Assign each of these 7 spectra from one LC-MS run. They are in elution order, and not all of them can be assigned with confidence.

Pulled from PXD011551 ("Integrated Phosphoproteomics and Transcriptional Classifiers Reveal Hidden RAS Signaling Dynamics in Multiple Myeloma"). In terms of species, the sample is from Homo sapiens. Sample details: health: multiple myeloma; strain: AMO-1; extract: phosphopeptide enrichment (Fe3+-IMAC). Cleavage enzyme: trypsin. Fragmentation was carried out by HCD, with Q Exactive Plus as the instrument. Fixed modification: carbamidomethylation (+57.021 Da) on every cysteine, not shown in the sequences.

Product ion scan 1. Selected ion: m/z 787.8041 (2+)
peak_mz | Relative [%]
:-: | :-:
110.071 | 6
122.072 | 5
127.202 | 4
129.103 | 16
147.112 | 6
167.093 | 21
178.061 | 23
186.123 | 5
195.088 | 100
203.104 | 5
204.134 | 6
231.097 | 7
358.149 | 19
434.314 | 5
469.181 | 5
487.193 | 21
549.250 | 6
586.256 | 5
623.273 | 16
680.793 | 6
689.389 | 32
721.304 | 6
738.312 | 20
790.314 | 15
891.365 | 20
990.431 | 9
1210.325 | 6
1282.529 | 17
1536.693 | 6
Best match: GHYEVTGS(+79.97)DDETGK [fairly confident]; or GHYEVT(+79.97)GSDDETGK [doubtful]
These differ only in where the modification sits.
PTMs: phosphorylation on S8; Bond coverage: 7 of 13; From protein: Neuroblast differentiation-associated protein AHNAK (AHNAK, Q09666); Residues: 5834-5847; Organism: Homo sapiens; Neutral mass: 1573.594 Da
Assignments (best match): y1 147.112, y2 204.134, y5 549.250, b2 195.088, b3 358.149, b4 487.193, b5 586.256, y1-H2O 129.103, y2-H2O 186.123, y8-H3PO4 790.314, y9-H3PO4 891.365, y10-H3PO4 990.431, y12-H3PO4 1282.529, b4-H2O 469.181, a2 167.093, int ET-CO 203.104, int ET 231.097, imm H 110.071

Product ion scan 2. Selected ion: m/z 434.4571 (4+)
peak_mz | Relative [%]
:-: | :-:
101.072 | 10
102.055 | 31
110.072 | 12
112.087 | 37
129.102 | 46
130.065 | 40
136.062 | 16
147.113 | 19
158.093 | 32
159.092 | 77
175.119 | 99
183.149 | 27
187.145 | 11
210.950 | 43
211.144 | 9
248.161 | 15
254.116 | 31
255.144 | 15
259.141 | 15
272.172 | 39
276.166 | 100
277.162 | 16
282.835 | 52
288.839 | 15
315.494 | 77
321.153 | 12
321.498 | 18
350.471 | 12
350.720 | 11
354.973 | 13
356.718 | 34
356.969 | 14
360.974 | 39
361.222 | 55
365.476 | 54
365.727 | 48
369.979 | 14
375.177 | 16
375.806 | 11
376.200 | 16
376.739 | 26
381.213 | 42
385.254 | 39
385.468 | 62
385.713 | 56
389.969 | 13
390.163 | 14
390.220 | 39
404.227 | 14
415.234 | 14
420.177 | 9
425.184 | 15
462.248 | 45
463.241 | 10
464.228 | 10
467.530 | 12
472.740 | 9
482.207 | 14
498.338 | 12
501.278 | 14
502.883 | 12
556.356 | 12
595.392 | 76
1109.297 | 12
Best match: unidentified
Neutral mass: 1733.799 Da

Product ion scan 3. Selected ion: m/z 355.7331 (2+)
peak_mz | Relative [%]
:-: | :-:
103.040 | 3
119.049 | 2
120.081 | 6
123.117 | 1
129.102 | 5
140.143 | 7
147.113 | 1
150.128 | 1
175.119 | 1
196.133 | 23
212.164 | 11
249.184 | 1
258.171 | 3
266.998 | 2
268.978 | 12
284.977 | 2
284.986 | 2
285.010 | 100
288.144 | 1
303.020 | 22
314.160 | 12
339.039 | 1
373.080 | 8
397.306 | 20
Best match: no confident match
Neutral mass: 709.452 Da

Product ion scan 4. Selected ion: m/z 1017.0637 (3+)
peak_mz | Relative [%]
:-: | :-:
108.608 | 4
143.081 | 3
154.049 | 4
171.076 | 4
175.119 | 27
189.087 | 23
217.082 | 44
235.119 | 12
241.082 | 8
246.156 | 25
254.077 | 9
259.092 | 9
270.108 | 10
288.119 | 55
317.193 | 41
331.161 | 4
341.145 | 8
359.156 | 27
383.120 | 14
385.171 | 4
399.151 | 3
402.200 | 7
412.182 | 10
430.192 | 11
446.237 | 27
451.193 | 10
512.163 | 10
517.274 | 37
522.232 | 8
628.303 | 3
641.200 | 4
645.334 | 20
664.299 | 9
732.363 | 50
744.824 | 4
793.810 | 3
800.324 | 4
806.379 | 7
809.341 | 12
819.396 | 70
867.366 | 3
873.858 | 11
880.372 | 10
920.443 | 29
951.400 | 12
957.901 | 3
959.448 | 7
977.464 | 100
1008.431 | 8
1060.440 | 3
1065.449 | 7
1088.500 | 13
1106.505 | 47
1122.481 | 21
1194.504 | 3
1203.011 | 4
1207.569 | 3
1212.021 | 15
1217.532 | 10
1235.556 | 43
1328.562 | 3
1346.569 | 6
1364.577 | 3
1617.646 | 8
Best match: unassigned
Neutral mass: 3048.169 Da

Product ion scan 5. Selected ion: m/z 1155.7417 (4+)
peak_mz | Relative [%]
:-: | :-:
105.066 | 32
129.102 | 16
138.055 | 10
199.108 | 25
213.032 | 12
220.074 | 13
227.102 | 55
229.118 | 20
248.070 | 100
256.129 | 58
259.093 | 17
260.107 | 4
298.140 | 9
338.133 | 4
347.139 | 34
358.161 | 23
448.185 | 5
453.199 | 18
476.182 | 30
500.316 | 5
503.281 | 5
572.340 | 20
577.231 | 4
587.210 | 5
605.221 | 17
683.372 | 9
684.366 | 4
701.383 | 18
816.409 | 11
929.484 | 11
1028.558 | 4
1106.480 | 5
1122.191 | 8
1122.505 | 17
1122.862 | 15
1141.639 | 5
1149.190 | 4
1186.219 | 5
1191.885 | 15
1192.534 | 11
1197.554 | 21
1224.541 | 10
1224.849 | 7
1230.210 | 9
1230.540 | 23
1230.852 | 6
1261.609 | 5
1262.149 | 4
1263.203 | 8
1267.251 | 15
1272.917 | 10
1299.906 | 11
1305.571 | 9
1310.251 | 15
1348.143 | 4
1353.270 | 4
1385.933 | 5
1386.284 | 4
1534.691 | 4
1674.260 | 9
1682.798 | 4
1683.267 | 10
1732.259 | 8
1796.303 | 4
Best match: not identified
Neutral mass: 4618.938 Da

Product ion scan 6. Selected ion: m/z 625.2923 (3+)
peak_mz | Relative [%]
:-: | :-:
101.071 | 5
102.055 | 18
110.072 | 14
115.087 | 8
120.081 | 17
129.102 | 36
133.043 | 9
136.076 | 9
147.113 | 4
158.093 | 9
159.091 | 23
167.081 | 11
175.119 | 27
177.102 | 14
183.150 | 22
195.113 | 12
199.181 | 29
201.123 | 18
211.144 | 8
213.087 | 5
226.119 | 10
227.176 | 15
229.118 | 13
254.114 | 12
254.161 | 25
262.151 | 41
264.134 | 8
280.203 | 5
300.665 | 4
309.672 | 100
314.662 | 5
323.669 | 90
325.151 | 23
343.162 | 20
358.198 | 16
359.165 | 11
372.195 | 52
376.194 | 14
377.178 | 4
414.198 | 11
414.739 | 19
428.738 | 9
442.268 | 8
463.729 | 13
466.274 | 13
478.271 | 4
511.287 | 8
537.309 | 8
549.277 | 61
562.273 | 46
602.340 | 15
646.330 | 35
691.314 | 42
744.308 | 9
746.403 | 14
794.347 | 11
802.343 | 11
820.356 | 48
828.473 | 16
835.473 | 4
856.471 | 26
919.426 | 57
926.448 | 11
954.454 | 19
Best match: not identified
Neutral mass: 1872.855 Da

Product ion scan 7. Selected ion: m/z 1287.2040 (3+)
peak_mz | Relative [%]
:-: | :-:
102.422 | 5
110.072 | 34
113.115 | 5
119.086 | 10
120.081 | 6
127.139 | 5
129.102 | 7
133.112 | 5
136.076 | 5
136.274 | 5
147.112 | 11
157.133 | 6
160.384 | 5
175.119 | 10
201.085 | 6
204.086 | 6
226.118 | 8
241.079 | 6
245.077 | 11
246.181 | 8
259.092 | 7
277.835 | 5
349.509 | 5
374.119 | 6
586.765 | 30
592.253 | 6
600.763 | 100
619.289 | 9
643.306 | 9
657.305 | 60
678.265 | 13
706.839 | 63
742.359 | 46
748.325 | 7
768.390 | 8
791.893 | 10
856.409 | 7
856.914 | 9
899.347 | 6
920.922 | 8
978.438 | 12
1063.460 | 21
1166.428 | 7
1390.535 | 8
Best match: no peptide assigned
Neutral mass: 3858.590 Da